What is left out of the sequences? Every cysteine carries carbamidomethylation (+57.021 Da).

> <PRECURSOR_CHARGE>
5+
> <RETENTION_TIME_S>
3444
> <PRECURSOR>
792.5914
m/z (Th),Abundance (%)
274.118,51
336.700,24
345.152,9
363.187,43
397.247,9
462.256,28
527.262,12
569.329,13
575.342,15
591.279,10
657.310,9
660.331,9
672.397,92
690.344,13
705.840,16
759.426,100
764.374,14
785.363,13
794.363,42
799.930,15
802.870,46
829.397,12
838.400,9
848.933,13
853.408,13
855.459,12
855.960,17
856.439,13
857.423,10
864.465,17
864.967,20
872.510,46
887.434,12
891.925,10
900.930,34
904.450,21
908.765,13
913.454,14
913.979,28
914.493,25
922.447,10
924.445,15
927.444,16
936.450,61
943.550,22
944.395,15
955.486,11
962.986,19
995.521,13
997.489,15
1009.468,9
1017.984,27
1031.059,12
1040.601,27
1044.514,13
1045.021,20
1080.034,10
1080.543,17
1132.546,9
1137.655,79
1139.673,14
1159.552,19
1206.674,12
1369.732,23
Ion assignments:
363.187 y3 +SEK
462.256 y4 +V
575.342 y5 +L
672.397 y6 +P
336.700 y6++
759.426 y7 +S
872.510 y8 +I
943.550 y9 +A
1040.601 y10 +P
1137.655 y11 +P
569.329 y11++
848.933 y15++
913.454 y16++ +E
962.986 y17++ +V
1044.514 y18++ +Y
1080.034 y19++ +A
274.118 b2 +SW
345.152 b3 +A
829.397 b7
1159.552 b10 +DSK
802.870 b15++
900.930 b17++ +PV
936.450 b18++ +A
1017.984 b19++ +Y
1206.674 y12-H3PO4
1369.732 y13-H3PO4
864.465 y16-H3PO4++
904.450 y16-H2O++
995.521 y18-H3PO4++
1031.059 y19-H3PO4++
527.262 b5-H2O
794.363 b15-NH3++
891.925 b17-H2O++
927.444 b18-H2O++
1009.468 b19-NH3++
397.247 int. SPLV
864.967 y16-H3PO4++ 13C
1045.021 y18++ 13C
1080.543 y19++ 13C
Best hit: SWASLFHDSKPSSSSPVAYVETKYS(ph)PPAISPLVSEK (0.95)
Elemental formula: C177H269N42O59P | Monoisotopic mass: 3957.9078 Da | Share of listed intensity explained: 76% | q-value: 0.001 | Organism: Homo sapiens | Neutral mass: 3957.921 Da

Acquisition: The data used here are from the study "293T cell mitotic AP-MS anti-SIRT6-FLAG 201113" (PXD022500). The sample was sourced from Homo sapiens. Paclitaxel-arrested 293T cells lysed, anti-FLAG immunoprecipitation, SDS-PAGE, in-gel tryptic digestion; nano-LC C18 120 min gradient, Q Exactive HF-X DDA, ion trap CID MS/MS; Sequest HT/Proteome Discoverer and SAINT scoring. Recorded for this sample: strain: HEK293T; material: cells; treatment: paclitaxel (mitotic arrest); time: mitosis; medium: DMEM with 10% fetal bovine serum; extract: anti-FLAG immunoprecipitation, in-gel digest. Proteins were cut into peptides with trypsin. Ions fragmented via HCD.